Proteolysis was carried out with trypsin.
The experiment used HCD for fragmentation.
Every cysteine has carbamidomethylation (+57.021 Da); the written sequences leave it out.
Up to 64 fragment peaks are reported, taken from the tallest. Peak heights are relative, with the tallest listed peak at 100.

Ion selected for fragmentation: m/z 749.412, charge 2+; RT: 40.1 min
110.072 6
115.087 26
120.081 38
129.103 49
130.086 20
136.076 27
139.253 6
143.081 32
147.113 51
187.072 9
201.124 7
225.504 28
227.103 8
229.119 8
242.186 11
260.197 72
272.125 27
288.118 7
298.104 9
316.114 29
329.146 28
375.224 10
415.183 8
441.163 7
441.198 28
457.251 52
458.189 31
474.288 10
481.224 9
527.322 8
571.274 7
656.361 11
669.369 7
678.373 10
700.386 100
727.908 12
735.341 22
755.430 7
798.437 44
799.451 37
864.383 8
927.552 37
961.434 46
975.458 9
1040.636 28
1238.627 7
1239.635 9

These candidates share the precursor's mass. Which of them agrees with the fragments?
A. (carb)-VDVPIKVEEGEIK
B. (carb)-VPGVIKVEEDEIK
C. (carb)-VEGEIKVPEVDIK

Result: C, (carb)-VEGEIKVPEVDIK.

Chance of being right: 90%
Identified fragments: a1 (115.087); y1-H2O (129.103); y1-NH3 (130.086); b1 (143.081); y1 (147.113); internal EG (187.072); internal EV-CO (201.124); internal PE (227.103); internal EV (229.119); y2-H2O (242.186); y2 (260.197); b2 (272.125); internal EGE-H2O (298.104); internal EGE (316.114); b3 (329.146); y3 (375.224); internal PEVD (441.198); b4 (458.189); y4 (474.288); b5 (571.274); y12-H2O++ (669.369); y12++ (678.373); y6 (700.386); b7 (798.437); y7 (799.451); y8 (927.552); y9 (1040.636); b11 (1238.627); b11 M+1 (1239.635)